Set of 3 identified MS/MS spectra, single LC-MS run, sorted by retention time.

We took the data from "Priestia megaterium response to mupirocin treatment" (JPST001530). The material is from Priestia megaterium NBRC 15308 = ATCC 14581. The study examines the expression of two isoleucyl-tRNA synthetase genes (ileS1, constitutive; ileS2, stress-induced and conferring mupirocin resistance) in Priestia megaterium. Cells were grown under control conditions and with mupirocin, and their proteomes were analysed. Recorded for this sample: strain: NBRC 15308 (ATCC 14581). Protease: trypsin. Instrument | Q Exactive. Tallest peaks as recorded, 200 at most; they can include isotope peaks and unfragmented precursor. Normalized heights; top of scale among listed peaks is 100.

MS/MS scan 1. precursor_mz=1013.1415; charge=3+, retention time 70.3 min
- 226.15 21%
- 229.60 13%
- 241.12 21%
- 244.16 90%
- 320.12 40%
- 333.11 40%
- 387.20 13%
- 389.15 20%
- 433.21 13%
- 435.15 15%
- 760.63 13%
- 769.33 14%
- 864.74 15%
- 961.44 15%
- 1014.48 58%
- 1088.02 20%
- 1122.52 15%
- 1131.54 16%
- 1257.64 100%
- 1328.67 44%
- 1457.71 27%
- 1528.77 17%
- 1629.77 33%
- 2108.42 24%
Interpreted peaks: y2 244.16, y9 961.44, y12 1257.64, y13 1328.67, y14 1457.71, y15 1528.77, y16 1629.77, y23²⁺ 1088.02, y24²⁺ 1131.54, y2-H2O 226.15, y24-H2O²⁺ 1122.52, int. DGF 320.12, int. IDGF 433.21
Candidate sequences:
1) DDIDGFLSGGSTATATAEAPAKEETASAEPK (fairly high, 90%)
Matched intensity: 65% | From protein: Dihydrolipoamide acetyltransferase component of pyruvate dehydrogenase complex (pdhC, A0A0B6AUJ8) | Residues: 159-189 | Organism: Priestia megaterium | Order taken from the database: D1-L7, G9-A15, P20-K22, E23-E29, P30-K31

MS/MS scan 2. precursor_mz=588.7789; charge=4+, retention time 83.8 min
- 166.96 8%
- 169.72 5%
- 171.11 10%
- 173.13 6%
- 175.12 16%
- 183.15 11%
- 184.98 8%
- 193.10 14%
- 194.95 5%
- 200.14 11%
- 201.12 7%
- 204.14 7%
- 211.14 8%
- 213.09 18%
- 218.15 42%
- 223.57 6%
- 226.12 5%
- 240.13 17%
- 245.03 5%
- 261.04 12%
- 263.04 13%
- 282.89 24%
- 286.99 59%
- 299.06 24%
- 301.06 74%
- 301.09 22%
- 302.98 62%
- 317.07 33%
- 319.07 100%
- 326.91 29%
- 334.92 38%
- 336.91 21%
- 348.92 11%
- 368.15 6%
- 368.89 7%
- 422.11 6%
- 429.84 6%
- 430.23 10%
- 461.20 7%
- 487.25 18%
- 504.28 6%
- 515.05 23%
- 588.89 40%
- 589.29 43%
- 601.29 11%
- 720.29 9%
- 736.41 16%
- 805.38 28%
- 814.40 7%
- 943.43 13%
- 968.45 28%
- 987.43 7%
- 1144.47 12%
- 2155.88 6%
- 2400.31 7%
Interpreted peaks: y2 218.15, y4 430.23, y5 487.25, y6 601.29, y8 805.38, y9 968.45, b2 171.11, y2-H2O 200.14, y2-NH3 201.12
Candidate sequences:
1) LGDFRDEFFEKYGFNGPDAK (fairly high, 90%)
Matched intensity: 16% | From protein: Queuine tRNA-ribosyltransferase (tgt, A0A0B6AS79) | Residues: 358-377 | Organism: Priestia megaterium | Order taken from the database: L1-G2, D3-K11, G13-F14, P17-D18, A19-K20

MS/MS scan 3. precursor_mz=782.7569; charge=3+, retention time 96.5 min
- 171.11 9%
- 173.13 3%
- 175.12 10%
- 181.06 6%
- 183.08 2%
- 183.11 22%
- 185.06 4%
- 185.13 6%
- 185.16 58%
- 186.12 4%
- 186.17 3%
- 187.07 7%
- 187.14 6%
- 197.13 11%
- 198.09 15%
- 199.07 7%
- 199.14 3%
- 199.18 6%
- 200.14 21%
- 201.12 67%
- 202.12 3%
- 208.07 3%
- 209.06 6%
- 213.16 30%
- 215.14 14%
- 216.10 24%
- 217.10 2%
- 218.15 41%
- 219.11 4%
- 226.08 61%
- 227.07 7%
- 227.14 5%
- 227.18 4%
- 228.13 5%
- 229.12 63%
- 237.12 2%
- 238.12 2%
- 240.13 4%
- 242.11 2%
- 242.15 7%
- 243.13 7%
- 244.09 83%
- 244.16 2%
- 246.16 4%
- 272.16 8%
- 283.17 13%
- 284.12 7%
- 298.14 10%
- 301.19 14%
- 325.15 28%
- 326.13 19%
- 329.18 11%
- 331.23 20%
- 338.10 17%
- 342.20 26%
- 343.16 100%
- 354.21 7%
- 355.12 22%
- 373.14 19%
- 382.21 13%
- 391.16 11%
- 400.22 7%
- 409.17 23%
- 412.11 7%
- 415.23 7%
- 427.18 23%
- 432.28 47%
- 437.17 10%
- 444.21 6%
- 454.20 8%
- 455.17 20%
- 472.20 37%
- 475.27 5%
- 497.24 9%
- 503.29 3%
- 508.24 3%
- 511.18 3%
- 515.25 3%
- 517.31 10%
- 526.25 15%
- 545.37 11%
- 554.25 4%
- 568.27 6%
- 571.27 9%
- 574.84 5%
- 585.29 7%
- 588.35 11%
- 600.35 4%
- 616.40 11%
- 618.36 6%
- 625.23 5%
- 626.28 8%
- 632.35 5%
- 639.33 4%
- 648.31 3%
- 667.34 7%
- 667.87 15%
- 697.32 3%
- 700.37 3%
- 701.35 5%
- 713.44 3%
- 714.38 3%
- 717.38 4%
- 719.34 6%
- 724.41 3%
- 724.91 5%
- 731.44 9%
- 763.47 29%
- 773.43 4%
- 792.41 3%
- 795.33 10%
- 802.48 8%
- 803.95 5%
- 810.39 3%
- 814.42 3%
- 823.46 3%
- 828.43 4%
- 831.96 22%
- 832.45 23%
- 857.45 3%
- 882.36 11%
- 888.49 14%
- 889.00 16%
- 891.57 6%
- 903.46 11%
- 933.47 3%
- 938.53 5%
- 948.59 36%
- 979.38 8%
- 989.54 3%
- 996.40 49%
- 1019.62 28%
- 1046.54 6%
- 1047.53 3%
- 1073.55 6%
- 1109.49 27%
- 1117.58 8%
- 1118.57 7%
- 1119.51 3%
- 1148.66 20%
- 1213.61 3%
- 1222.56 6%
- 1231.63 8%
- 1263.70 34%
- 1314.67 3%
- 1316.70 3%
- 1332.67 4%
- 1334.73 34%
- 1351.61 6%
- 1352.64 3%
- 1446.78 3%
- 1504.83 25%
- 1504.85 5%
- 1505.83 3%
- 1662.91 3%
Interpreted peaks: y2 218.15, y3 331.23, y4 432.28, y5 545.37, y6 616.40, y7 763.47, y8 891.57, y9 948.59, y10 1019.62, y11 1148.66, y11²⁺ 574.84, y12 1263.70, y12²⁺ 632.35, y13 1334.73, y13²⁺ 667.87, y14²⁺ 724.41, y15 1504.83, y17 1662.91, y17²⁺ 831.96, y18²⁺ 888.49, b2 229.12, b3 343.16, b4 472.20, b5 571.27, y2-H2O 200.14, b3-H2O 325.15, b3-NH3 326.13, b4-H2O 454.20, b4-NH3 455.17, b5-NH3 554.25, b6-NH3 667.34, a2 201.12, a4 444.21, int. IG 171.11, int. LA 185.13, int. VI-CO 185.16, int. GK 186.12, int. AD 187.07, int. IT-CO 187.14, int. IT-H2O 197.13, int. GTG-H2O 198.09, int. VI 213.16, int. IT 215.14, int. GTG 216.10, int. FA 219.11, int. EN-H2O 226.08, int. GLA 242.15, int. EN 244.09, int. IGT 272.16, int. IGTG 329.18, int. EVI 342.20, int. ENE-H2O 355.12, int. ENE 373.14, int. VI-CO M+1 186.17, a2 M+1 202.12, int. GTG M+1 217.10, y14²⁺ M+1 724.91, y18²⁺ M+1 889.00, y15 M+1 1505.83
Candidate sequences:
1) VENEVIGTGLADEAGKFAITIAK (high, 99%)
Matched intensity: 65% | From protein: Amidase enhancer domain protein (lytB, A0A0B6AHN6) | Residues: 475-497 | Organism: Priestia megaterium | Order taken from the database: V1-E2, G7-T8, A22-K23